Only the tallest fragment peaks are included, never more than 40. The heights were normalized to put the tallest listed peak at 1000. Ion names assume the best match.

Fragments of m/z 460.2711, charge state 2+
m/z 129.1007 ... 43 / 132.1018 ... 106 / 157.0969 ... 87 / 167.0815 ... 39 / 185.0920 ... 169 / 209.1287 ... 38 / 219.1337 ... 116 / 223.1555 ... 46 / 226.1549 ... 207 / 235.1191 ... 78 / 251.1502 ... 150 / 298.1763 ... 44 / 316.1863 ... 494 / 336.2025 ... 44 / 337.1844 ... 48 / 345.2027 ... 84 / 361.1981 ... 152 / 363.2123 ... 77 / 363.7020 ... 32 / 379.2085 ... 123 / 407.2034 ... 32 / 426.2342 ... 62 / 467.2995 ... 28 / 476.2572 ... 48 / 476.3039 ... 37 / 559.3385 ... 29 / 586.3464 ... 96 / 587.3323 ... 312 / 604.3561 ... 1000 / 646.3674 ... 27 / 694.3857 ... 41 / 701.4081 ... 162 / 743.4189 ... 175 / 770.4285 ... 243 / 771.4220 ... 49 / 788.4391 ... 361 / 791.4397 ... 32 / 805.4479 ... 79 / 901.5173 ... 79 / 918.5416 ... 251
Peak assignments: 132.1018 y(1), 157.0969 int(PS-CO), 167.0815 int(PS-H2O), 185.0920 int(PS), 209.1287 b(2)-NH3, 219.1337 y(2), 223.1555 int(HL-CO), 226.1549 b(2), 235.1191 int(PH), 251.1502 int(HL), 298.1763 y(3)-H2O, 316.1863 y(3), 345.2027 b(3)-H2O, 363.2123 b(3), 379.2085 int(HLQ), 426.2342 y(4)-H2O, 476.2572 int(PHLQ), 586.3464 b(5)-H2O, 587.3323 b(5)-NH3, 604.3561 b(5), 694.3857 y(6), 701.4081 b(6), 770.4285 b(7)-H2O, 788.4391 b(7), 791.4397 y(7)
Putative peptide: KPHLQPSL
Chance of being right: 99%
Chemical formula: C42H70N12O11; Monoisotopic mass: 918.5287 Da; Precursor mass error: -1.1 ppm; Intensity explained: 79%; Bonds covered: 6 of 7; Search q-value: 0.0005; Protein's organism: Homo sapiens; Neutral mass: 918.528 Da; Order taken from the database: L4-Q5

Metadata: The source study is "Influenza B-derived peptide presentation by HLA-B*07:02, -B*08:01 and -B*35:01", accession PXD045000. Organism: Homo sapiens. Experimental condition: strain: C1R.B*07:02; material: B-lymphoblastoid cells; genotype: transfected with HLA-B*07:02; treatment: uninfected; extract: HLA class I peptides immunopurified with W6/32 antibody; fraction: pool 3. Sample preparation did not include digestion with a protease. The measurements were made on Q Exactive.